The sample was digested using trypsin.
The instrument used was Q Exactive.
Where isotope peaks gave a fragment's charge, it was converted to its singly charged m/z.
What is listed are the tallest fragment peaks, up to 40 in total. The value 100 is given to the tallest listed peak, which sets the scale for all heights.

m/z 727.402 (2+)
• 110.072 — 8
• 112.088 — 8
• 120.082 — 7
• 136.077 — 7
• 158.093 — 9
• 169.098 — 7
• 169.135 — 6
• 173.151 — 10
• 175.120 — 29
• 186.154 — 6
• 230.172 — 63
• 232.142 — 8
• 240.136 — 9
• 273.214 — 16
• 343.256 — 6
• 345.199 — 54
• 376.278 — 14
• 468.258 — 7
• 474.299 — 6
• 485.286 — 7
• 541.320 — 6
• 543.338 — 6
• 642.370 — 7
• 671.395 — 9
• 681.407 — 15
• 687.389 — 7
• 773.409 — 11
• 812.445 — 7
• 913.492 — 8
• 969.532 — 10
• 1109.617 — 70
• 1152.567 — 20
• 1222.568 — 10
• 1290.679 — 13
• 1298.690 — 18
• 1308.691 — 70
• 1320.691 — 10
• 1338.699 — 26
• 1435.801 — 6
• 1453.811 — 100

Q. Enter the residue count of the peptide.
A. Peptide length = 12 residues.

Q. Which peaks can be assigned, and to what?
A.
y1	175.120
y5	485.286
y7	681.407
y8	812.445
y9	913.492
y11	1109.617
b1	345.199
b3	541.320
b4	642.370
b5	773.409
b7	969.532
y1-NH3	158.093
y5-NH3	468.258
precursor	1453.811
int PAA	240.136
R-NH3 immonium	112.088
intact tag	230.172

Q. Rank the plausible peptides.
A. [+229.1629]-DPVTMPVPAAAR (99%)

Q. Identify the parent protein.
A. Conserved hypothetical membrane protein (H16_B2071, Q0JZH1), residues 543 to 554.

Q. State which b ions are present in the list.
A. b1, b3, b4, b5 and b7.

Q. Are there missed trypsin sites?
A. No site was missed.

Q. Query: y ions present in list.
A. y1, y5, y7, y8, y9 and y11.